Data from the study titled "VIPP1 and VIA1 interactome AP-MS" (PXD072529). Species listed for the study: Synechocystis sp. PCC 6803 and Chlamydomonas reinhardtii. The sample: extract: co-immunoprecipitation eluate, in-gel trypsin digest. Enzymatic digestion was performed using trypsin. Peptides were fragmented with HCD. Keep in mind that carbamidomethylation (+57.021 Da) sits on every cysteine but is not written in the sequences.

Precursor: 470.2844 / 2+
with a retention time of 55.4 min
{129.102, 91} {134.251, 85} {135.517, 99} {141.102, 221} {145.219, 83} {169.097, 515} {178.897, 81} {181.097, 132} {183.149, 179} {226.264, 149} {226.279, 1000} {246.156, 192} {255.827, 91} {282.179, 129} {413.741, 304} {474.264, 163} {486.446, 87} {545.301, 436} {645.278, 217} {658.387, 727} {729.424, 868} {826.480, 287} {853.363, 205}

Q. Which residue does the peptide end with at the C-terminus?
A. Arginine (R)

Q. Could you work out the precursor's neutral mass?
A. Using (m/z − 1.00728) × 2, the mass is 938.554 Da.

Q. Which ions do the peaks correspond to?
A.
246.156 → y2+
474.264 → y4+
545.301 → y5+
658.387 → y6+
729.424 → y7+
826.480 → y8+
413.741 → y8++
282.179 → b3+
183.149 → a2+
141.102 → internal-PA-CO
169.097 → internal-PA

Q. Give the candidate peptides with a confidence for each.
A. IPALAVEAR
Chance of being right: 99%
Alternative assignments: n/a